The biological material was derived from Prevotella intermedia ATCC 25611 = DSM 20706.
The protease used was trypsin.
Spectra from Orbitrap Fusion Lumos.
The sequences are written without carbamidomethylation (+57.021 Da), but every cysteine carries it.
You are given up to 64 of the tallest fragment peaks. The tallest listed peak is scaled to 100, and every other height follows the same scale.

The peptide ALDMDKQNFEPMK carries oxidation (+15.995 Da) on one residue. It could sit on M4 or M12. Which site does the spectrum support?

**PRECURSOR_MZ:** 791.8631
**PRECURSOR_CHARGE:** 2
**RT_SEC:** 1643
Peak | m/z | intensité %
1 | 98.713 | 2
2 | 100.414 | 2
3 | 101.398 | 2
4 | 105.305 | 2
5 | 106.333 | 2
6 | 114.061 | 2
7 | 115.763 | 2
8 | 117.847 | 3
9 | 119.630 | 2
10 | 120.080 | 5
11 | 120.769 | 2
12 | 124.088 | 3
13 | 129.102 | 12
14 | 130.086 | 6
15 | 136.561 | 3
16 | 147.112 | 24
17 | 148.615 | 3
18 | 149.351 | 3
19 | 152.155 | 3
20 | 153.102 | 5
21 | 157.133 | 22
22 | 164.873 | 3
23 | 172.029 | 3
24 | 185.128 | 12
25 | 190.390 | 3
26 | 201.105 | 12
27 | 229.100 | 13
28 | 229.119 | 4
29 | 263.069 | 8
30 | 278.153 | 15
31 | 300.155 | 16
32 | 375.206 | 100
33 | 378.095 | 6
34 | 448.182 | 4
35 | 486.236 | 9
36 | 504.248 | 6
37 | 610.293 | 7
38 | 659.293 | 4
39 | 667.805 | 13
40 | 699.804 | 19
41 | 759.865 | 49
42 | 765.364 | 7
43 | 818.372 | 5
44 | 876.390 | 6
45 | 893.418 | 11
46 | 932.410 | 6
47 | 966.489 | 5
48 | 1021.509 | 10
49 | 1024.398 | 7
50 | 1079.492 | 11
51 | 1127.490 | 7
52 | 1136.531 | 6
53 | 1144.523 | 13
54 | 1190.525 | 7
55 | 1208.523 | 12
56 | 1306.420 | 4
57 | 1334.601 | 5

The residue carrying it is M4: ALDM(ox)DKQNFEPMK. Ion evidence (y2+ at 278.153, y3+ at 375.206 and b10+ at 1208.523) fits M4, not M12.

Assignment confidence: 0.99
Fragment ions:
ion	m/z
y1+	147.112
y2+	278.153
y3+	375.206
y4+	504.248
y6+	765.364
y7+	893.418
y8+	1021.509
y9+	1136.531
y11++	699.804
b2+	185.128
b3+	300.155
b7+	818.372
b8+	932.410
b9+	1079.492
b10+	1208.523
y1-H2O+	129.102
y1-NH3+	130.086
y4-H2O+	486.236
y7-NH3+	876.390
y11-CH4SO+	1334.601
y11-CH4SO++	667.805
b10-CH4SO+	1144.523
b10-H2O+	1190.525
a2+	157.133
prec-CH4SO++	759.865
int(PM-CO)	201.105
int(PM)	229.100
int(LD)	229.119
int(DM(ox))	263.069
int(DM(ox)D)	378.095
immonium F	120.080